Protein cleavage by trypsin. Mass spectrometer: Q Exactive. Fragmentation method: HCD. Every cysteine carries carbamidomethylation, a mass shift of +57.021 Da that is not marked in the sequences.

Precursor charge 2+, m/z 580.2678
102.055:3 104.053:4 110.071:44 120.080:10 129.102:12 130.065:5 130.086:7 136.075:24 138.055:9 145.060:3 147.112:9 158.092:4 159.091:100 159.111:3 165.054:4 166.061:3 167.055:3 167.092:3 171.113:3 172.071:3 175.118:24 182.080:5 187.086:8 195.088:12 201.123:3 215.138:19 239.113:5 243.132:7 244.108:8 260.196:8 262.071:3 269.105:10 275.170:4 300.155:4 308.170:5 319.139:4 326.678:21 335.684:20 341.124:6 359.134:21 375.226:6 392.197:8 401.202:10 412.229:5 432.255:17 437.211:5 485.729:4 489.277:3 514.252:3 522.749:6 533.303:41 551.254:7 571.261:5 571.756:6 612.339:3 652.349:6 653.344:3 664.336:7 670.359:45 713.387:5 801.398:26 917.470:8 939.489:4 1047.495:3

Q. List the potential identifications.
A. DGWMHTGTVR
Chance of being right: 99%
Close rivals: nothing close

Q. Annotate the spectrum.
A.
175.118: y1
432.255: y4
533.303: y5
670.359: y6
335.684: y6²⁺
801.398: y7
401.202: y7²⁺
522.749: y9²⁺
359.134: b3
158.092: y1-NH3
652.349: y6-H2O
326.678: y6-H2O²⁺
392.197: y7-H2O²⁺
485.729: y8-NH3²⁺
341.124: b3-H2O
145.060: a2
571.261: parent-H2O²⁺
571.756: parent-NH3²⁺
201.123: internal TV
239.113: internal HT
244.108: internal GW
269.105: internal MH
104.053: immonium M
110.071: immonium H
159.091: immonium W

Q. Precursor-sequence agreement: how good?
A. By calculation the m/z is 580.2693, which means an error of -2.6 ppm.

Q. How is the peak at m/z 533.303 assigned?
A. Ion y5 is the peak at m/z 533.303: the last 5 residues (TGTVR), charge 1+.

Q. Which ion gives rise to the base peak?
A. The ion immonium W accounts for m/z 159.091: the immonium ion of tryptophan.

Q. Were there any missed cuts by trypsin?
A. There are none.